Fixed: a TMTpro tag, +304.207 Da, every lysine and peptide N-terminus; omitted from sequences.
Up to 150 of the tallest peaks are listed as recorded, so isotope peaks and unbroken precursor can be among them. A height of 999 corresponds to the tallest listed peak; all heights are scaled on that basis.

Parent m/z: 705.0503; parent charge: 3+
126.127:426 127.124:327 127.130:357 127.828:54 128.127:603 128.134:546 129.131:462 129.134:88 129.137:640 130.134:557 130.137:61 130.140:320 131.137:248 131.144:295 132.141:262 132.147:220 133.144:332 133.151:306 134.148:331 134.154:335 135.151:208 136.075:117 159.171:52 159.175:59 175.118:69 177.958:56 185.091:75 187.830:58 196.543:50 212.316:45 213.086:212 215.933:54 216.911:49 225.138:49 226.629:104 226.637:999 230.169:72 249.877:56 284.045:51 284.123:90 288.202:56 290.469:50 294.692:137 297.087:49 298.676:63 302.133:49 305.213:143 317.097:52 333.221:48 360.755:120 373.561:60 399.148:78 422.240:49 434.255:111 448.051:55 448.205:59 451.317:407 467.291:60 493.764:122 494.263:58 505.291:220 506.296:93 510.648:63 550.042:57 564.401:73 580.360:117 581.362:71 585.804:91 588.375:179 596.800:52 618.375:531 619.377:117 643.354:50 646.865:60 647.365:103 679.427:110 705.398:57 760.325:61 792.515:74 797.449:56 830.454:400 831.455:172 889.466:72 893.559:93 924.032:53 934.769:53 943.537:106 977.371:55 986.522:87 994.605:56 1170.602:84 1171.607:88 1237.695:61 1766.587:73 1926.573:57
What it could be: {"EALPDLPSPDADHK": "firm"}
Share of listed intensity explained: 69%; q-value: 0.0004; Protein: Centromere/kinetochore protein zw10 homolog (Zw10, O54692); Location: 431-444; Precursor neutral mass: 2112.129 Da
Labelled peaks:
mz,ion
126.127,reporter ion
127.124,reporter ion
127.130,reporter ion
128.127,reporter ion
128.134,reporter ion
129.131,reporter ion
129.134,reporter ion
129.137,reporter ion
130.134,reporter ion
130.137,reporter ion
130.140,reporter ion
131.137,reporter ion
131.144,reporter ion
132.141,reporter ion
132.147,reporter ion
133.144,reporter ion
133.151,reporter ion
134.148,reporter ion
134.154,reporter ion
135.151,reporter ion
284.123,int. PDA
294.692,y2++
305.213,tag ion
399.148,int. PDAD
434.255,b1+
451.317,y1+
493.764,y6++
494.263,y6++ iso1
505.291,b2+
506.296,b2+ iso1
585.804,y8++
588.375,y2+
618.375,b3+
619.377,b3+ iso1
830.454,b5+
831.455,b5+ iso1
889.466,y5+
943.537,b6+
986.522,y6+
1170.602,y8+
1171.607,y8+ iso1

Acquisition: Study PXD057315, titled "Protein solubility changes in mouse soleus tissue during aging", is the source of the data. The biological material was derived from Mus musculus. The sample: run type: fraction series; material: soleus muscle; fraction: 54. For digestion, trypsin was used. Spectra were acquired by HCD fragmentation; the instrument was Orbitrap Exploris 480.